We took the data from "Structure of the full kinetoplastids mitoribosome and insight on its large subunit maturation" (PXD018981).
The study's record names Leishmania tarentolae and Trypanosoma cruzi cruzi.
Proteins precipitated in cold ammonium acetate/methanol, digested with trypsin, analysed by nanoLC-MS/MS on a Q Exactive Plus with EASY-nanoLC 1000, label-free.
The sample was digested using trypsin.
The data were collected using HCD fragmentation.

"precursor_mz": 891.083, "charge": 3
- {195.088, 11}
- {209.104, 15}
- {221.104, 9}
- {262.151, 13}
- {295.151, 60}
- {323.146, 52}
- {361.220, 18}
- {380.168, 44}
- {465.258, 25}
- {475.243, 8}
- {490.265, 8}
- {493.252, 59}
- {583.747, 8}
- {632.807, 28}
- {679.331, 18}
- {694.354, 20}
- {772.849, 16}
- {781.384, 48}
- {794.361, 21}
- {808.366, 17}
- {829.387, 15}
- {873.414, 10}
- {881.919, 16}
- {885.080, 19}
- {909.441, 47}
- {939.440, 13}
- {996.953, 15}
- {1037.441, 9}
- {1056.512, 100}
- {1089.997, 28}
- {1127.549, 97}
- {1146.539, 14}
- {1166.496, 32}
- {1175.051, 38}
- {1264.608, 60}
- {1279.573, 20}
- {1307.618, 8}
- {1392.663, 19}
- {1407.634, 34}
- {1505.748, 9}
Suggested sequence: AGGHGLWDDQELQHAFQSGFEVSR (prob. 0.99)
PTMs: none; Intensity explained: 97%; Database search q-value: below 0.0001; Protein match: tRNA pseudouridine synthase A-like protein (LtaPh_1909300, A0A640KFM5); Protein's organism: Leishmania tarentolae
Annotated peaks:
y9 1056.51
y10 1127.55
a4 295.15
y11 1264.61
b6 493.25
b4 323.15
y7 781.38
y8 909.44
b5 380.17
y20^2 1175.05
b13 1407.63
b11 1166.50
y18^2 1090.00
y11^2 632.81
a6 465.26
b8 794.36
b12 1279.57
y6 694.35
y12 1392.66
parent-H2O^3 885.08
y3 361.22
b7 679.33
b15^2 808.37
b14^2 772.85
y17^2 996.95
y21^3 829.39
internal HA 209.10
y19^2 1146.54
y2 262.15
y16^2 939.44
internal GH 195.09
y15-NH3^2 873.41
b10 1037.44
y13 1505.75
b11^2 583.75
b6-H2O 475.24
y4 490.27